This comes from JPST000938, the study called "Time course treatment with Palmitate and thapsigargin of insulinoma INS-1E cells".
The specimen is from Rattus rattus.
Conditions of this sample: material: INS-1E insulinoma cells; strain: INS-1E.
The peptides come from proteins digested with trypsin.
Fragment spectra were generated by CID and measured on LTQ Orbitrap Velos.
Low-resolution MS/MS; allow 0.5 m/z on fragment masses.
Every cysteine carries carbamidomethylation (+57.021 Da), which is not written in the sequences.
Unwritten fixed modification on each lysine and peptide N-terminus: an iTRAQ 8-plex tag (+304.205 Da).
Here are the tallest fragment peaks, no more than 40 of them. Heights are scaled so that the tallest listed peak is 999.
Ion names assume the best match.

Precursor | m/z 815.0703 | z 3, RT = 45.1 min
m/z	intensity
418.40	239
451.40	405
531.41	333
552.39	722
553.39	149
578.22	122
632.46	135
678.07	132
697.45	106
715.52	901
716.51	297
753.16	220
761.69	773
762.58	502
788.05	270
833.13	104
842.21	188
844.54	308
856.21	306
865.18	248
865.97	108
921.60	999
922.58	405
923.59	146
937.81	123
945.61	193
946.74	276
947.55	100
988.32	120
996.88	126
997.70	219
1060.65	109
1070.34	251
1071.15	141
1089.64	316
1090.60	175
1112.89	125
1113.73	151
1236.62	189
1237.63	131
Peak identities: y1 +K = 451.40, y2 +T = 552.39, y3 +Y = 715.52, y4 +E = 844.54, y5 +T = 945.61, y6 +D = 1060.65, y8^2 +M(+15.99)M(+15.99) = 678.07, y11^2 +CPA = 842.21, b1 +L = 418.40, b2 +L = 531.41, b3 +T = 632.46, b5 +EC = 921.60, b7 +PA = 1089.64, b8 +M(+15.99) = 1236.62, b12^2 = 865.18, b13^2 +Y = 946.74, b14^2 +T = 996.88, y3-H2O = 697.45, y10-H2O^2 = 753.16, y11-H2O^2 = 833.13, b12-H2O^2 = 856.21, b4 or y10^2 = 761.69, y2+i = 553.39, y3+i = 716.51, b5+i = 922.58, b7+i = 1090.60, b8+i = 1237.63
Proposed peptides:
- LLTECPAM(+15.99)M(+15.99)DTEYTK [very strong, 99%]
Modified residues: oxidation on M8 and oxidation on M9 | Monoisotopic mass: 2442.1942 Da | Cleavages seen: 13 of 14 | Protein match: Exportin-2 (Cse1l, A0ABK0L107) | Protein positions: 849-863 | Observed mass: 2442.189 Da | Order taken from the database: P6-A7